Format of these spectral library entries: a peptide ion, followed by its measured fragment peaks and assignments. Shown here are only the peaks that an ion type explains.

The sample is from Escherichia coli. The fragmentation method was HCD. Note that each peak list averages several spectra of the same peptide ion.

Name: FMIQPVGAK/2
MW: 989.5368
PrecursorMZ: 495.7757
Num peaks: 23
70.07 20 imm(P)
72.08 34 imm(V)
84.04 11 imm(Q-NH3)
84.08 10 imm(K-NH3)
86.10 100 imm(L/I)
101.07 11 imm(Q)
104.05 8 imm(M)
120.08 60 imm(F)
129.10 20 y1-H2O
130.09 6 y1-NH3
147.11 12 y1
169.13 6 internal-PV-CO
197.13 7 internal-PV
201.12 8 y2-NH3
242.15 13 internal-IQ
251.12 66 a2
275.17 15 y3
279.12 28 b2
471.29 61 y5
582.33 18 y6-NH3
599.35 7 y6
712.44 26 y7
843.47 5 y8
Probability correct: 0.99

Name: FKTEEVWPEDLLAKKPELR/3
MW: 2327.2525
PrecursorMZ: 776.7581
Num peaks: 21
175.12 24 y1
227.10 29 internal-PE
276.17 75 b2
288.21 51 y2
342.13 23 internal-PED
360.14 30 internal-TEE
459.21 26 internal-TEEV
514.30 60 y4
642.40 43 y5
704.92 100 y12 2+
734.38 18 b6
770.50 29 y6
797.96 79 y13 2+
841.53 45 y7
847.49 24 y14 2+
912.01 24 y15 2+
920.46 22 b7
954.62 19 y8
976.54 25 y16 2+
1027.06 86 y17 2+
1408.83 81 y12
Probability correct: 0.99